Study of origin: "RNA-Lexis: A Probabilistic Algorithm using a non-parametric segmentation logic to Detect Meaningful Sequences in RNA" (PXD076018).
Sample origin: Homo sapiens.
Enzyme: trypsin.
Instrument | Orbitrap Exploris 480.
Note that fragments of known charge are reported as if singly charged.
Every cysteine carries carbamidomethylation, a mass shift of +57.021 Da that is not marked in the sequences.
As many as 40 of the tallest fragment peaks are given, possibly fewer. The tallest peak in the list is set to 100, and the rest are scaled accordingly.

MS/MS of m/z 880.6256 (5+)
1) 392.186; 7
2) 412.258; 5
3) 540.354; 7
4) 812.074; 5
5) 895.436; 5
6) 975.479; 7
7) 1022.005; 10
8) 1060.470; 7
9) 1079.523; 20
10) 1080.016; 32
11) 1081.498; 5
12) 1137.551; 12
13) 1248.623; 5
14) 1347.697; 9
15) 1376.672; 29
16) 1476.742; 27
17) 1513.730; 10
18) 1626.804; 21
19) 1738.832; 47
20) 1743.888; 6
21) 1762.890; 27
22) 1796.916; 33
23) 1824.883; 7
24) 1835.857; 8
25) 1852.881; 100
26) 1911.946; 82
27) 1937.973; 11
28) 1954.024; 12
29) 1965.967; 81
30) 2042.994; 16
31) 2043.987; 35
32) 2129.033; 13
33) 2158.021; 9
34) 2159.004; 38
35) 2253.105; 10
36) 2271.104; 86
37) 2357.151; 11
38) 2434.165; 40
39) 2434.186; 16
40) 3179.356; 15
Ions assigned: y4+ = 412.258, y5+ = 540.354, y12+ = 1376.672, y13+ = 1513.730, y14+ = 1626.804, y16+ = 1796.916, y17+ = 1911.946, y18+ = 2042.994, y18++ = 1022.005, y19+ = 2158.021, y20+ = 2271.104, y21+ = 2434.165, b12+ = 1248.623, b13+ = 1347.697, b14+ = 1476.742, b16+ = 1738.832, b17+ = 1852.881, b18+ = 1965.967, b19+ = 2129.033, b21+ = 2357.151, y20-H2O+ = 2253.105, b17-NH3+ = 1835.857, a17+ = 1824.883, a18+ = 1937.973, int. YLD = 392.186, y18+ isotope = 2043.987
Best hit: IPVDASKPNPNDVEFDNLYLDMN[+0.9840]GIIHPCTHPEDKPAPK
Conf.: 90%
Modified residues: deamidation on N23
Elemental formula: C194H296N50O63S2
Monoisotopic mass: 4398.0937 Da
Precursor mass error: -0.5 ppm
Matched intensity: 78%
Backbone bonds with an ion: 16 of 38
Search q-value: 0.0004
Protein: 5'-3' exoribonuclease 2 (XRN2, Q9H0D6)
Measured neutral mass: 4398.092 Da
Order taken from the database: I1-D12, F15-D16, G24-I25, P28-D34, P36-K39